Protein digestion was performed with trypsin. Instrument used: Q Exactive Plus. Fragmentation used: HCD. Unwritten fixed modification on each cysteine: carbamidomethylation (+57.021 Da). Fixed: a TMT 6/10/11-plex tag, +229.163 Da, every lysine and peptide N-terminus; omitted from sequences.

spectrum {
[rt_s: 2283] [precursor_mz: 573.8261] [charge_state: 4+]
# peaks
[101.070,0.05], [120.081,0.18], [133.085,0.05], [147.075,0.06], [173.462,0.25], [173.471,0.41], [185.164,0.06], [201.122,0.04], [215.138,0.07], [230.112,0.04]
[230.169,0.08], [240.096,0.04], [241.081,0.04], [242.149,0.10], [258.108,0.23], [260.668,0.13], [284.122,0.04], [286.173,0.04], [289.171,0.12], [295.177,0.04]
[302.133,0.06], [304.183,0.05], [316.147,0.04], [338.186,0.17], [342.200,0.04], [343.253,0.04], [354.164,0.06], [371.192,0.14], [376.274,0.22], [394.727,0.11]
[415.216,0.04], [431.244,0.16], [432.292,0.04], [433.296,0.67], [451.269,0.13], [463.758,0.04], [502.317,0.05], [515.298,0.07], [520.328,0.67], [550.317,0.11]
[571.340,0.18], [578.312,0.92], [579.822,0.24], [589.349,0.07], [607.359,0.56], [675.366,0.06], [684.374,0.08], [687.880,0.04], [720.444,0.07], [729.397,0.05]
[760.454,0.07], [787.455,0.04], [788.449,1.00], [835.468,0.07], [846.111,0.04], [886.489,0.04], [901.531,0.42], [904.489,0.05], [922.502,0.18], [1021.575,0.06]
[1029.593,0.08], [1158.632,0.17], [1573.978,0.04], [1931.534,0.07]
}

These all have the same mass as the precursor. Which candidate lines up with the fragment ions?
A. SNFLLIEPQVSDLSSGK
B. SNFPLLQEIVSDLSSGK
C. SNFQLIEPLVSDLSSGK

Answer: B
Counting the matched b and y ions gives 12 for A, 17 for B and 13 for C.

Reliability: 99%
Annotation:
788.449 b5
578.312 b3
520.328 y3
433.296 y2
607.359 y4
901.531 b6
258.108 int(QE)
376.274 y1
922.502 y7
120.081 Imm-F
1158.632 b8
431.244 b2
371.192 int(LQE)
260.668 y3^2
550.317 a3
242.149 int(LQ)
230.169 tag ion
1029.593 b7
720.444 y5
760.454 a5
589.349 y4-H2O
835.468 y6
675.366 b4
1021.575 y8
302.133 int(VSD)
101.070 Imm-Q
502.317 y3-H2O
904.489 y7-H2O
304.183 y4^2
240.096 int(QE-H2O)
230.112 int(QE-CO)
415.216 int(IVSD)
201.122 int(LS)
284.122 int(VSD-H2O)
342.200 int(EIV)
316.147 int(SDL)
295.177 y4-H2O^2